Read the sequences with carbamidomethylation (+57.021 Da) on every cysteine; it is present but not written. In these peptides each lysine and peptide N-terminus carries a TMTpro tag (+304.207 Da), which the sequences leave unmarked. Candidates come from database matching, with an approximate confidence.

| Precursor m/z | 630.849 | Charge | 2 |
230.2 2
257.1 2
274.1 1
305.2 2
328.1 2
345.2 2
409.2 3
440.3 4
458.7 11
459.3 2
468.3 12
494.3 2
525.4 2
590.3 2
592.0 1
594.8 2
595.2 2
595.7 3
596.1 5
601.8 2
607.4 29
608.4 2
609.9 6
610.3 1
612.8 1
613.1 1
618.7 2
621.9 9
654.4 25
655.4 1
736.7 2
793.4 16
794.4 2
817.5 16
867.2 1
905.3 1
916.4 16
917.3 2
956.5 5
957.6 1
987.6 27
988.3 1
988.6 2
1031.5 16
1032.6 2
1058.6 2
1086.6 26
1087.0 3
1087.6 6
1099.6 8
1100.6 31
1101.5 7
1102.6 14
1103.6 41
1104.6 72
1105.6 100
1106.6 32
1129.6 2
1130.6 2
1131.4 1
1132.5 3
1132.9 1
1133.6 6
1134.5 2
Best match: YGEYVAVR (prob. 99%)
PTMs: only the fixed ones | Elemental formula: C52[13C]7H90N12[15N]2O16 | Explained intensity: 32% | Bond coverage: 7 of 7 | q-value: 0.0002 | Protein: enoyl-CoA hydratase (KY5_5065, A0A291QF48) | Residues: 7-14
Peak labels:
  345.2 y3 +AVR
  607.4 y5 +YV
  793.4 y7 +GE
  468.3 b1 +Y
  525.4 b2 +G
  654.4 b3 +E
  817.5 b4 +Y
  916.4 b5 +V
  987.6 b6 +A
  1086.6 b7 +V
  257.1 y2-NH3
  328.1 y3-NH3
  440.3 a1
  1058.6 a7
  621.9 parent-H2O++
  608.4 y5 iso1
  655.4 b3 iso1
  794.4 y7 iso1
  917.3 b5 iso1

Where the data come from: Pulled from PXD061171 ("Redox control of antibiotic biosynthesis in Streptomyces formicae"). The material is from Streptomyces formicae. Sample conditions: material: whole-cell biomass; medium: SFM agar; time: 5 days growth. The sample was digested using trypsin. Measured on Orbitrap Eclipse (CID). Fragment masses are of low resolution, good to about 0.5 m/z.